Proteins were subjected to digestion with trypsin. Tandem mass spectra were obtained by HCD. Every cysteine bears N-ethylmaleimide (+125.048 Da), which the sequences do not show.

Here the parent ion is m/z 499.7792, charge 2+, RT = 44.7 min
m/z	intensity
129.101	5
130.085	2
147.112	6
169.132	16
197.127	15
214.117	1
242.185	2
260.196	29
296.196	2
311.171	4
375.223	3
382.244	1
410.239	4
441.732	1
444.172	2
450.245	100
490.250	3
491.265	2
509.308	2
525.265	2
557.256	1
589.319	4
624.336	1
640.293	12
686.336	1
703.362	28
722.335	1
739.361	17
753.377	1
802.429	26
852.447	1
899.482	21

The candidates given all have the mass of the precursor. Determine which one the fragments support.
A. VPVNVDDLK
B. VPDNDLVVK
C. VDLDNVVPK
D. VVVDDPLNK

Answer: A (VPVNVDDLK). b and y ions matched: 16 for A, 7 for B, 5 for C and 4 for D.

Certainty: near certain, 99%
Assigned peaks: 147.112: y1 | 260.196: y2 | 375.223: y3 | 490.250: y4 | 589.319: y5 | 703.362: y6 | 802.429: y7 | 899.482: y8 | 450.245: y8++ | 197.127: b2 | 296.196: b3 | 410.239: b4 | 509.308: b5 | 624.336: b6 | 739.361: b7 | 852.447: b8 | 129.101: y1-H2O | 130.085: y1-NH3 | 242.185: y2-H2O | 686.336: y6-NH3 | 441.732: y8-NH3++ | 722.335: b7-NH3 | 169.132: a2 | 382.244: a4 | 491.265: precursor-NH3++ | 214.117: internal-VN | 311.171: internal-PVN | 444.172: internal-NVDD | 525.265: internal-PVNVD | 640.293: internal-PVNVDD